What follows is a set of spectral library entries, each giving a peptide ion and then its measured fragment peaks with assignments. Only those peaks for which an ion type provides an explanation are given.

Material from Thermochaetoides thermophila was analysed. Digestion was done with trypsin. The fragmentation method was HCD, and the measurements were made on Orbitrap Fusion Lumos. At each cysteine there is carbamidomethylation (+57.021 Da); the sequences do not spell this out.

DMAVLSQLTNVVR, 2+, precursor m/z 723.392
mz[1029.604]=100 "y9"
mz[916.520]=88 "y8"
mz[318.112]=73 "b3"
mz[247.075]=48 "b2"
mz[701.429]=24 "y6"
mz[417.180]=23 "b4"
mz[219.080]=23 "a2"
mz[1128.674]=22 "y10"
mz[829.489]=22 "y7"
mz[588.347]=16 "y5"
mz[1199.707]=12 "y11"
mz[389.185]=8 "a4"
mz[487.299]=6 "y4"
mz[530.265]=6 "b5"
mz[274.188]=5 "y2"
mz[812.465]=5 "y7-17"
mz[1011.596]=4 "y9-18"
mz[899.496]=4 "y8-17"
mz[898.510]=3 "y8-18"
mz[201.123]=3 "LS internal"
mz[302.154]=3 "MAV internal"
mz[300.101]=2 "b3-18"
mz[284.197]=2 "AVL internal"
mz[216.098]=2 "SQ internal"
mz[373.256]=2 "y3"
Posterior probability: 99%

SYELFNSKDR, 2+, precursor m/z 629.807
mz[223.108]=100 "a2"
mz[766.384]=73 "y6"
mz[1008.509]=59 "y8"
mz[879.468]=56 "y7"
mz[251.103]=47 "b2"
mz[619.316]=38 "y5"
mz[380.145]=37 "b3"
mz[504.759]=15 "y8(2+)"
mz[495.754]=14 "y8-18(2+)"
mz[505.272]=13 "y4"
mz[440.238]=12 "y7(2+)"
mz[586.291]=8 "y9(2+)"
mz[293.113]=7 "YE internal"
mz[383.696]=7 "y6(2+)"
mz[990.501]=7 "y8-18"
mz[493.230]=6 "b4"
mz[749.357]=6 "y6-17"
mz[620.800]=5 "prec-18(2+)"
mz[265.118]=5 "YE-28 internal"
mz[215.139]=5 "EL-28 internal"
mz[991.487]=4 "y8-17"
mz[290.146]=4 "y2"
mz[862.442]=4 "y7-17"
mz[418.241]=4 "y3"
mz[243.134]=4 "EL internal"
mz[602.289]=3 "y5-17"
mz[362.136]=3 "b3-18"
mz[488.245]=2 "y4-17"
Posterior probability: 99%